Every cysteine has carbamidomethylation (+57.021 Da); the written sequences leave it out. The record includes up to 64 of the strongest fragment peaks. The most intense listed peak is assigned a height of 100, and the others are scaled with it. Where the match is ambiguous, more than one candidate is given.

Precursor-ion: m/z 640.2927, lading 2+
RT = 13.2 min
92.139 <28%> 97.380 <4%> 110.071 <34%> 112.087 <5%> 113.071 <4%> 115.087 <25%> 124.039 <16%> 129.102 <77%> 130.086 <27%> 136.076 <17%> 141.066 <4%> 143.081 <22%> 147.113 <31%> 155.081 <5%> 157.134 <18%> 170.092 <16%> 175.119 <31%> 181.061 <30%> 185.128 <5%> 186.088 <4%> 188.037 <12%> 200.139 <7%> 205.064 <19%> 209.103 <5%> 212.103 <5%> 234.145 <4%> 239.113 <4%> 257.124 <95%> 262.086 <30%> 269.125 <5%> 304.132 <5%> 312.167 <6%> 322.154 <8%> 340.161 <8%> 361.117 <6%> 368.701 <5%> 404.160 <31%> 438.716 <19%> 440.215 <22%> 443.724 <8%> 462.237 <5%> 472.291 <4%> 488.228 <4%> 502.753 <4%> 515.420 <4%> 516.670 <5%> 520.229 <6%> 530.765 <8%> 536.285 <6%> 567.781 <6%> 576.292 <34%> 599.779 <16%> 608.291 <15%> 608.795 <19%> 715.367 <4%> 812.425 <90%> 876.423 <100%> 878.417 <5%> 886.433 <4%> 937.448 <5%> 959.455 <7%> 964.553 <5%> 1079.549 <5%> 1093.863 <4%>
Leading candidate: AANM[Oxidation]PNETIM[Oxidation]R - 98%
Modifications: oxidation on M4 and oxidation on M10 | Formula: C50H86N16O19S2 | Mass error: +0.9 ppm | Source protein: Probable transcriptional regulatory protein Cthe_2075 (Cthe_2075, A3DH53)
Fragment ions: 112.087 = R-17 immonium | 115.087 = a2 | 143.081 = b2 | 175.119 = y1 | 239.113 = b3-18 | 257.124 = b3 | 322.154 = y2 | 340.161 = b4-64 | 404.160 = b4 | 438.716 = y7^2 | 472.291 = y4-64 | 536.285 = y4 | 608.291 = parent-64^2 | 608.795 = parent-64^2 isotope | 812.425 = y7-64 | 876.423 = y7 | 959.455 = y8-64

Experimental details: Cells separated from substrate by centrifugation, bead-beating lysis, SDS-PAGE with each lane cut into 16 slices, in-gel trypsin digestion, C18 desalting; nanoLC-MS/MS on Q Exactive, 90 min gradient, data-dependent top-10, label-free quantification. The sample: organism: SEM1b microbial consortium (Ruminiclostridium thermocellum, Coprothermobacter proteolyticus, Methanothermobacter thermautotrophicus and others); material: cells from culture; medium: spruce cellulose medium; time: 23 h. Proteins were subjected to digestion with trypsin. Setup: Q Exactive, HCD.